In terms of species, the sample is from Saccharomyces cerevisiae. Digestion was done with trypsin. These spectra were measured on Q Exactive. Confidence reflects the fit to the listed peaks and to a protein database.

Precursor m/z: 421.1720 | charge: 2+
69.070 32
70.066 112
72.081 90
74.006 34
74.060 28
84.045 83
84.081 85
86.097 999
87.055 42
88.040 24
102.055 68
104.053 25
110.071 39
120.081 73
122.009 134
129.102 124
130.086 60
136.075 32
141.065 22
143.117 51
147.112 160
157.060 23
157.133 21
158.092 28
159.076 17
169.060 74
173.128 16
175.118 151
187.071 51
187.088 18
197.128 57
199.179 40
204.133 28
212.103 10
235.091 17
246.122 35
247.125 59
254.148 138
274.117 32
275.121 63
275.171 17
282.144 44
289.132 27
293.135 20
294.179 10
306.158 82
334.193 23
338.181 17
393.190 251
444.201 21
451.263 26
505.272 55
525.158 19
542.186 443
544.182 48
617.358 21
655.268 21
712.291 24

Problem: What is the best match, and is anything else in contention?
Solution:
  EGIC[+45.9877]SMR (confidence 99%)

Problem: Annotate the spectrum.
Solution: 84.045 [immonium E-H2O] | 86.097 [immonium L/I] | 102.055 [a1] | 104.053 [immonium M] | 158.092 [y1-NH3] | 159.076 [a2] | 169.060 [b2-H2O] | 175.118 [y1] | 187.071 [b2] | 282.144 [b3-H2O] | 289.132 [y2-NH3] | 306.158 [y2] | 393.190 [y3] | 525.158 [y4-NH3] | 542.186 [y4] | 655.268 [y5] | 712.291 [y6]

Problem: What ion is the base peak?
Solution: Ion: immonium L/I. m/z: 86.097. Corresponds to the immonium ion of leucine or isoleucine.

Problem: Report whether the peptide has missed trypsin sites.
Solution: No.